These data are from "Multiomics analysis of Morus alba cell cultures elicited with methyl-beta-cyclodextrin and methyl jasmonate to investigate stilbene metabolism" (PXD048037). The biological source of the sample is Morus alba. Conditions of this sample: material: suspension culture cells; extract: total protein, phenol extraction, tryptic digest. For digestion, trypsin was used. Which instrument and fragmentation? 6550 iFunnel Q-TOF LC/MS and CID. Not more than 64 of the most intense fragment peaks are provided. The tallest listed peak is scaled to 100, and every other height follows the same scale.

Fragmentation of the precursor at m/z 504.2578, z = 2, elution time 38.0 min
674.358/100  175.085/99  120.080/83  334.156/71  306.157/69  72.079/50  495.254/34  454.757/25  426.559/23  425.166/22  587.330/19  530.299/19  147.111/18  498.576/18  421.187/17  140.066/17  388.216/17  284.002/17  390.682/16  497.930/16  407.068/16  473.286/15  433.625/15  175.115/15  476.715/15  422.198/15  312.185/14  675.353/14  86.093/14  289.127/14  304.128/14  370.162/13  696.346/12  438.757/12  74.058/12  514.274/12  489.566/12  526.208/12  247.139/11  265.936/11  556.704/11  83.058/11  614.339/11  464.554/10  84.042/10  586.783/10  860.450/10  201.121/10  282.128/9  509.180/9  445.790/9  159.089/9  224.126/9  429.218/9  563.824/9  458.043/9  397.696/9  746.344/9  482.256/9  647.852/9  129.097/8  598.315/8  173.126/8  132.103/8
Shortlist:
#1 FWSGGNIAR [99%]
Formula: C46H66N14O12
Theoretical neutral mass: 1006.4985 Da
Mass error: +2.6 ppm
Explained intensity: 36%
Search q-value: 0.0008
Protein: protein-L-isoaspartate(D-aspartate) O-methyltransferase (L484_018948, W9RSM5)
Position in protein: 153-161
Observed mass: 1006.501 Da
Order not shown by the fragments: N6-R9
Peak labels: {"120.080": "immonium F", "159.089": "immonium W", "306.157": "a2", "334.156": "b2", "421.187": "b3", "473.286": "y4", "495.254": "precursor-H2O²⁺", "530.299": "y5", "587.330": "y6", "674.358": "y7", "860.450": "y8"}